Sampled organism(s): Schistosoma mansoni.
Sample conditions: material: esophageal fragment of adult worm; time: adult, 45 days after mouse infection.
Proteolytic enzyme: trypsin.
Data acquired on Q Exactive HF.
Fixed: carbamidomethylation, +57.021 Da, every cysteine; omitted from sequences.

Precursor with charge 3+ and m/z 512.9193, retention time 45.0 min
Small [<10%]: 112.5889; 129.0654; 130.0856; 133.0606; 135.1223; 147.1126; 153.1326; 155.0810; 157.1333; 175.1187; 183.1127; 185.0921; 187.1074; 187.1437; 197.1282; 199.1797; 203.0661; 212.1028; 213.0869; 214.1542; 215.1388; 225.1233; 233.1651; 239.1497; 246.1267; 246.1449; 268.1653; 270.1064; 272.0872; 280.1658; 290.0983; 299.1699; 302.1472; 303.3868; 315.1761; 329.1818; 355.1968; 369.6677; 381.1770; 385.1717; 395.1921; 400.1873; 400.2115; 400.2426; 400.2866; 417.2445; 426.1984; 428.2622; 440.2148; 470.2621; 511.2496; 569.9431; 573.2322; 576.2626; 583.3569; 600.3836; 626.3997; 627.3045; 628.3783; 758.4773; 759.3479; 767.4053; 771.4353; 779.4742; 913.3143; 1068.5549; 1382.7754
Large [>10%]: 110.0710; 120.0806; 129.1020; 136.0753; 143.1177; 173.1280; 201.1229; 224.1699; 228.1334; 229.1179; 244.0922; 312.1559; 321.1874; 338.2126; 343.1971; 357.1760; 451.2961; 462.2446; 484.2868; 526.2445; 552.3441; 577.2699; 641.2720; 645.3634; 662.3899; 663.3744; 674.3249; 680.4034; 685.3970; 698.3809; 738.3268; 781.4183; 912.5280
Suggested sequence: VRLDVDTPDGFM[+15.9949]R - 99%
Molecular formula: C65H105N19O22S; Theoretical neutral mass: 1535.7402 Da; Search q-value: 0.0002; Order taken from the database: V1-D4, G10-M12
Assignments: b2-NH3^2 (120.08) | y1 (175.12) | b2-NH3 (239.15) | internal-PDG (270.11) | y6^2 (369.67) | b7^2 (400.21) | y4-CH4SO (462.24) | b4 (484.29) | y4 (526.24) | y5-CH4SO (577.27) | b5 (583.36) | y5 (641.27) | y6-CH4SO (674.32) | b6 (698.38) | y6 (738.33) | b7-H2O (781.42)